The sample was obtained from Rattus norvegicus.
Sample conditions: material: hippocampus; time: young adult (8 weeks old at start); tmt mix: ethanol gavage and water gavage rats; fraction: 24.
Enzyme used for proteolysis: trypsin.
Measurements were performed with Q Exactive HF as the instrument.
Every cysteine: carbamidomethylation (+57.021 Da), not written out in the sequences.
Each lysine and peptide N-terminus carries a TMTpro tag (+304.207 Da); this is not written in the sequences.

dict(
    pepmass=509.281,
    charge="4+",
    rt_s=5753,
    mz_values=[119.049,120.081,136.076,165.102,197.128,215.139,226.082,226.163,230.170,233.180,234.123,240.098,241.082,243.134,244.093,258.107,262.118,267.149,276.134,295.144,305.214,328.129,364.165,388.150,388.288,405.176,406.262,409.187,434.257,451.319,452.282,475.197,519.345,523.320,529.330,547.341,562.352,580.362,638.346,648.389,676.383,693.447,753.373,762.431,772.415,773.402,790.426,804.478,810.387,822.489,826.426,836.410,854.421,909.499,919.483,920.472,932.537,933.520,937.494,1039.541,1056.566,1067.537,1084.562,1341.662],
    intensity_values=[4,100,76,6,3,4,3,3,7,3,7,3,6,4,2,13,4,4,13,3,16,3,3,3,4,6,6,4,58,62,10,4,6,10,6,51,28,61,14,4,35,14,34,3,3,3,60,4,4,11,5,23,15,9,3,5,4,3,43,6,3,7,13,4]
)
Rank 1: ELENFFQELEK [99%]
PTMs: only the fixed ones | Formula: C81[13C]14H146N16[15N]4O28 | Calculated mass: 2033.0967 Da | Bonds covered: 10 of 10 | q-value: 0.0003 | Source protein: Calretinin (Calb2, P47728) | Taxon: Rattus norvegicus | Order not shown by the fragments: none
Assigned peaks: 120.08 = imm. F, 215.14 = internal-LE-CO, 226.08 = internal-EN-H2O, 226.16 = y1++, 234.12 = internal-NF-CO, 240.10 = internal-QE-H2O, 243.13 = internal-LE, 244.09 = internal-EN, 258.11 = internal-QE, 262.12 = internal-NF, 267.15 = internal-FF-CO, 276.13 = internal-FQ, 295.14 = internal-FF, 305.21 = cleaved tag, 405.18 = internal-FQE, 406.26 = a1+, 409.19 = internal-NFF, 434.26 = b1+, 451.32 = y1+, 519.35 = a2+, 529.33 = b2-H2O+, 547.34 = b2+, 562.35 = y2-H2O+, 580.36 = y2+, 648.39 = a3+, 676.38 = b3+, 693.45 = y3+, 762.43 = a4+, 772.42 = b4-H2O+, 773.40 = b4-NH3+, 790.43 = b4+, 804.48 = y4-H2O+, 822.49 = y4+, 909.50 = a5+, 919.48 = b5-H2O+, 920.47 = b5-NH3+, 932.54 = y5-H2O+, 933.52 = y5-NH3+, 937.49 = b5+, 1056.57 = a6+, 1067.54 = b6-NH3+, 1084.56 = b6+, 1341.66 = b8+